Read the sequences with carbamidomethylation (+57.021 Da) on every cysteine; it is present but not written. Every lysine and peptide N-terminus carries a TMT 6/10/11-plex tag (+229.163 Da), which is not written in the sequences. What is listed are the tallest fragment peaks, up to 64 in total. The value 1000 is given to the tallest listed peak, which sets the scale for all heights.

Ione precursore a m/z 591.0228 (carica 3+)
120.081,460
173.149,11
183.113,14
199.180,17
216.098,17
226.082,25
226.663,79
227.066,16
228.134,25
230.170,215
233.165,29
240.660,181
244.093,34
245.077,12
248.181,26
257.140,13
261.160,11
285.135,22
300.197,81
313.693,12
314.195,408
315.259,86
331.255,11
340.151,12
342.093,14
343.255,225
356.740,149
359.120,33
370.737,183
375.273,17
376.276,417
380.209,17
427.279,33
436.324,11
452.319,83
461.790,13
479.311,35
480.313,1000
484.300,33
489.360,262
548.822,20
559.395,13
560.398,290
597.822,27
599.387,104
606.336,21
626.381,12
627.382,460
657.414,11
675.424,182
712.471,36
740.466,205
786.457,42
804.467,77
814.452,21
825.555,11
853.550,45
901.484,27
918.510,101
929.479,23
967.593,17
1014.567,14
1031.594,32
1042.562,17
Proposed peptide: IHFLLNEDALK
Estimated probability: 0.99
Elemental formula: C77[13C]8H137N17[15N]2O21; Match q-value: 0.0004; Observed mass: 1770.047 Da
Ions assigned: 120.08 = imm F; 216.10 = internal-NE-CO; 226.08 = internal-NE-H2O; 227.07 = internal-ED-H2O; 228.13 = internal-LN; 230.17 = intact tag; 233.17 = internal-FL-CO; 240.66 = b2^2; 244.09 = internal-NE; 245.08 = internal-ED; 257.14 = internal-HF-CO; 261.16 = internal-FL; 285.14 = internal-HF; 314.20 = b3^2; 315.26 = a1; 343.26 = b1; 359.12 = internal-NED; 370.74 = b4^2; 376.28 = y1; 427.28 = b5^2; 452.32 = a2; 480.31 = b2; 484.30 = b6^2; 489.36 = y2; 548.82 = b7^2; 560.40 = y3; 597.82 = b8-NH3^2; 599.39 = a3; 606.34 = b8^2; 627.38 = b3; 657.41 = y4-H2O; 675.42 = y4; 712.47 = a4; 740.47 = b4; 786.46 = y5-H2O; 804.47 = y5; 825.56 = a5; 853.55 = b5; 901.48 = y6-NH3; 918.51 = y6; 967.59 = b6; 1014.57 = y7-NH3; 1031.59 = y7

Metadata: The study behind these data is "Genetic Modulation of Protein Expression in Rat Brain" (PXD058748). Sample species: Rattus norvegicus. Experimental condition: material: whole brain. The proteins underwent trypsin digestion. The measurements used Orbitrap Fusion as the mass spectrometer and HCD for fragmentation.